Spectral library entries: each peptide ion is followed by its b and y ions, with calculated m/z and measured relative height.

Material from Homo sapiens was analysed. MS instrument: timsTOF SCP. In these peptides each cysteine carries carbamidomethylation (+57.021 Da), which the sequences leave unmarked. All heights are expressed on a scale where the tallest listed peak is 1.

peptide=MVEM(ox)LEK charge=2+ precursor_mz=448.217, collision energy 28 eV
231.116 0.74 (b2)
276.155 0.76 (y2)
360.159 0.69 (b3)
389.239 0.73 (y3)
536.275 0.39 (y4)
665.317 1.00 (y5)
764.386 0.97 (y6)

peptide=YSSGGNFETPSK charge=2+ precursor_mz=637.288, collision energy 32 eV
251.103 0.34 (b2)
331.198 1.00 (y3)
432.245 0.58 (y4)
561.288 0.30 (y5)
708.356 0.31 (y6)
713.289 0.34 (b7)
822.399 0.35 (y7)
936.442 0.28 (y9)
943.379 0.20 (b9)
1023.474 0.17 (y10)
1110.506 0.31 (y11)

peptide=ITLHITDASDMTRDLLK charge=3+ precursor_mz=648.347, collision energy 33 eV
322.708 0.65 (y5^2+)
373.281 0.39 (y3)
438.752 0.76 (y7^2+)
465.282 0.23 (b4)
496.266 0.21 (y8^2+)
539.782 0.58 (y9^2+)
578.366 0.51 (b5)
683.338 1.00 (y12^2+)
739.880 0.29 (y13^2+)
745.457 0.29 (y6)
808.409 0.37 (y14^2+)
842.422 0.49 (b15^2+)
898.964 0.31 (b16^2+)
991.524 0.63 (y8)
1067.537 0.23 (b10)

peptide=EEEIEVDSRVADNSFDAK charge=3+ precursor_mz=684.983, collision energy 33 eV
605.297 0.37 (y11^2+)
662.810 0.39 (y12^2+)
776.866 1.00 (y14^2+)
796.347 0.09 (y7)
833.408 0.43 (y15^2+)
897.929 0.36 (y16^2+)

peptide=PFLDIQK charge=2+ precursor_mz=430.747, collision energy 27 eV
245.128 0.37 (b2)
275.171 0.37 (y2)
358.213 0.35 (b3)
388.255 0.11 (y3)
473.239 0.83 (b4)
503.282 0.50 (y4)
586.324 0.20 (b5)
616.366 1.00 (y5)
714.382 0.23 (b6)
763.435 0.53 (y6)

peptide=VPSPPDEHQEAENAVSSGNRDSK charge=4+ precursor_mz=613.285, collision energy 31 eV
667.818 0.41 (y13^2+)
676.337 0.87 (y6)
732.340 1.00 (y14^2+)
751.331 0.07 (b14^2+)
763.369 0.81 (y7)
796.369 0.75 (y15^2+)
850.401 0.44 (y8)
949.470 0.29 (y9)
1035.460 0.44 (y19^2+)

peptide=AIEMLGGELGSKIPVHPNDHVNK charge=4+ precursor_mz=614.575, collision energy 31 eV
445.212 0.50 (b4)
497.283 1.00 (y4)
530.270 0.59 (y9^2+)
699.386 0.38 (y12^2+)
771.413 0.21 (y14^2+)
823.406 0.19 (y7)
949.498 0.45 (y18^2+)
1006.040 0.35 (y19^2+)
1156.586 0.52 (y10)

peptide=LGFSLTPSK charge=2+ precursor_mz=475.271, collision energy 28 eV
234.145 0.93 (y2)
331.198 0.67 (y3)
405.213 0.40 (b4)
432.245 1.00 (y4)
545.329 0.30 (y5)
632.361 0.45 (y6)
779.430 0.32 (y7)
803.430 0.31 (b8)
836.451 0.83 (y8)

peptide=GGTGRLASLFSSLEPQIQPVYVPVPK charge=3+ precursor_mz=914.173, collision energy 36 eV
244.166 0.18 (y2)
343.234 0.15 (y3)
440.287 0.30 (y4)
449.773 0.35 (y8^2+)
539.355 0.17 (y5)
567.799 0.37 (b12^2+)
570.345 0.26 (y10^2+)
613.342 0.38 (b7)
682.900 1.00 (y12^2+)
688.862 0.45 (b14^2+)
700.374 0.21 (b8)
702.419 0.17 (y6)
737.388 0.36 (b15^2+)
747.422 0.24 (y13^2+)
801.418 0.19 (b16^2+)
813.458 0.23 (b9)
857.960 0.03 (b17^2+)
898.540 0.26 (y8)
921.989 0.37 (b18^2+)
960.526 0.13 (b10)
1020.050 0.46 (b20^2+)
1021.072 0.18 (y18^2+)
1026.598 0.16 (y9)
1047.558 0.14 (b11)
1101.581 0.25 (b21^2+)
1134.590 0.03 (b12)
1139.682 0.15 (y10)
1247.674 0.22 (b13)
1249.176 0.37 (b24^2+)
1267.741 0.03 (y11)
1364.794 0.11 (y12)
1376.717 0.11 (b14)

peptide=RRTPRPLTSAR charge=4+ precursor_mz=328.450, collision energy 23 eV
246.156 0.81 (y2)
333.188 0.65 (y3)
434.236 1.00 (y4)
449.267 0.75 (y8^2+)
511.310 0.49 (b4)
533.317 0.89 (b9^2+)
547.320 0.62 (y5)
644.373 0.07 (y6)

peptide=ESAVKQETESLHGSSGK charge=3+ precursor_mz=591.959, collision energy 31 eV
291.166 1.00 (y3)
378.198 0.68 (y4)
435.220 0.68 (y5)
572.279 0.73 (y6)
643.341 0.61 (b6)
772.384 0.71 (b7)
1002.474 0.43 (b9)
1002.485 0.17 (y10)

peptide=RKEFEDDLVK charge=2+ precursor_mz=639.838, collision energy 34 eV
359.265 0.45 (y3)
414.246 1.00 (b3)
474.292 0.54 (y4)
690.357 0.37 (b5)
805.384 0.38 (b6)
920.411 0.35 (b7)
994.473 0.16 (y8)
1033.495 0.15 (b8)
1122.568 0.42 (y9)
1132.563 0.21 (b9)